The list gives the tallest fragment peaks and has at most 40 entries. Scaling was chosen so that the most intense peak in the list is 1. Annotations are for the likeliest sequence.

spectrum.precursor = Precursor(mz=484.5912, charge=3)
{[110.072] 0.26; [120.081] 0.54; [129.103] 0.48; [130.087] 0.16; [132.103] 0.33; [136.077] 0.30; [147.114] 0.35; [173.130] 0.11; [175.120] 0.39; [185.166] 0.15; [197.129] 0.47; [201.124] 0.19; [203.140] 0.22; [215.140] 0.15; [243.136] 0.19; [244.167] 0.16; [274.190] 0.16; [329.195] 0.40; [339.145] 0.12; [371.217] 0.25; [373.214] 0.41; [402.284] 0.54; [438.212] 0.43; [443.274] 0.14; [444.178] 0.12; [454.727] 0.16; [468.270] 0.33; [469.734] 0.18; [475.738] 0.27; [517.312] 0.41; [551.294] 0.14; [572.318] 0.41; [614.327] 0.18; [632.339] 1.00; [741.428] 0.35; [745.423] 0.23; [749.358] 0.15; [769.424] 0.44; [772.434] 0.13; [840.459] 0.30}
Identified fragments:
- y1, 175.120
- y2, 274.190
- y5, 572.318
- y7, 772.434
- b3, 339.145
- b4, 438.212
- b5, 551.294
- b7-H2O, 749.358
- b9-NH3²⁺, 475.738
- Imm-H, 110.072
Best match: HSNVLESLSPNVR - near certain, 99%
Formula: C61H102N20O21
Monoisotopic mass: 1450.7528 Da
Precursor mass error: -0.7 ppm
Bonds covered: 7 of 12
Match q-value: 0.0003
Neutral mass: 1450.752 Da
Residues whose order the peaks leave open: H1-N3, S7-L8, S9-N11

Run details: Digested with trypsin. Fragmentation type: HCD.